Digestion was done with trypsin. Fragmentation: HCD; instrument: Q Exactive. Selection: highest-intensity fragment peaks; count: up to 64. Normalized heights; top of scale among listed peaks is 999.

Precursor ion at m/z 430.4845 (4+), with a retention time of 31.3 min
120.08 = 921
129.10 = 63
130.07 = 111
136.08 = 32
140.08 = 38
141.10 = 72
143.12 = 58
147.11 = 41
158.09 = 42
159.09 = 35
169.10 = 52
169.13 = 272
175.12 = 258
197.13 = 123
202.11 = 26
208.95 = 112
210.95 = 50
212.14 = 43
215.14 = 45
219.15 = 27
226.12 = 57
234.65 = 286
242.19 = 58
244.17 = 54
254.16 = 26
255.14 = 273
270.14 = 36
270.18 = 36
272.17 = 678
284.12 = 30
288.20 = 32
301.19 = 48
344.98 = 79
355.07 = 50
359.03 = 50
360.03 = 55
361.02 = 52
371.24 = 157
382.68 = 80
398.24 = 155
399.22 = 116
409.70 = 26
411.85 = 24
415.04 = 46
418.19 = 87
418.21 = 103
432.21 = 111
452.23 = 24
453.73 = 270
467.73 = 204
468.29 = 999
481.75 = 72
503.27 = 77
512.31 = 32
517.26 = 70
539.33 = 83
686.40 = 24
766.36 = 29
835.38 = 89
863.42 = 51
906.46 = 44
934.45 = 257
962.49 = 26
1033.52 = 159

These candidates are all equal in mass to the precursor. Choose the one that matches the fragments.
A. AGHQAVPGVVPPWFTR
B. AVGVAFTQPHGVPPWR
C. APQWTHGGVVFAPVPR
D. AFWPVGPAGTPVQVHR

Option C.

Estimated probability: 0.99
Matched peaks: y1 175.12, y2 272.17, y3 371.24, y4 468.29, y4^2+ 234.65, y5 539.33, y6 686.40, b2 169.10, b8 835.38, b8^2+ 418.19, b9 934.45, b9^2+ 467.73, b10 1033.52, b10^2+ 517.26, y1-NH3 158.09, y2-H2O 254.16, y2-NH3 255.14, a2 141.10, a9 906.46, internal-PV-CO 169.13, internal-PV 197.13, internal-PQ 226.12, imm. F 120.08, imm. W 159.09